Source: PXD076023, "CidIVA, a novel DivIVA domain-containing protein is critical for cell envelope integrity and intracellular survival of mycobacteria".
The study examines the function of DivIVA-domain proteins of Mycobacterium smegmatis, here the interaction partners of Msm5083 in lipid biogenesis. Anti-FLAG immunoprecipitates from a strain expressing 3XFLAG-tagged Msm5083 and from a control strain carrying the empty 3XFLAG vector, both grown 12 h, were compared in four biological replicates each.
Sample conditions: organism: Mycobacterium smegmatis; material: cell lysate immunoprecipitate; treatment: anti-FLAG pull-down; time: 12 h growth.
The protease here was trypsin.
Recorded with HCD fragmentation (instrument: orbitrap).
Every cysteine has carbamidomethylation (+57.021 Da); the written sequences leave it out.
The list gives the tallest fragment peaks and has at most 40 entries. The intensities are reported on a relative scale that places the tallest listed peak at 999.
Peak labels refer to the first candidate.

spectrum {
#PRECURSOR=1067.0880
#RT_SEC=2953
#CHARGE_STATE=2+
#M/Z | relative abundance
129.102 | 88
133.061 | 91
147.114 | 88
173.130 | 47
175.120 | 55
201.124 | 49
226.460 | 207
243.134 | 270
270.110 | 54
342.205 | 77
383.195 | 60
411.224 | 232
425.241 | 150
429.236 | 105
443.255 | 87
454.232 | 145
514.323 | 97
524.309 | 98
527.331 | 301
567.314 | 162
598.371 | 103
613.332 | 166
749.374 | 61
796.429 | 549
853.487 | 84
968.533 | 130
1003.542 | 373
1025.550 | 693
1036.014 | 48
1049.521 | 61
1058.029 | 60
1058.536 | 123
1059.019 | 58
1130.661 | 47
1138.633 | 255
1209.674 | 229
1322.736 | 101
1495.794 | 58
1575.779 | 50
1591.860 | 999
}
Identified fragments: 175.120 [y1], 527.331 [y5], 598.371 [y6], 968.533 [y12], 1025.550 [y13], 1138.633 [y14], 1209.674 [y15], 1591.860 [y19], 796.429 [y19^2+], 243.134 [b2], 342.205 [b3], 429.236 [b4], 411.224 [b4-18], 524.309 [b5-18], 173.130 [internal SL-28], 201.124 [internal SL], 270.110 [internal PGD], 383.195 [internal LPGD], 454.232 [internal PGDLA], 567.314 [internal PGDLAI]
First choice: LEVSLPGDLAIGGGGGAAAPGVVR - 99%
Molecular formula: C93H157N27O30 | Backbone bonds with an ion: 11 of 23 | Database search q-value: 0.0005 | Precursor neutral mass: 2132.161 Da | Residues whose order the peaks leave open: L1-E2, P6-L9, G13-A18, P20-V23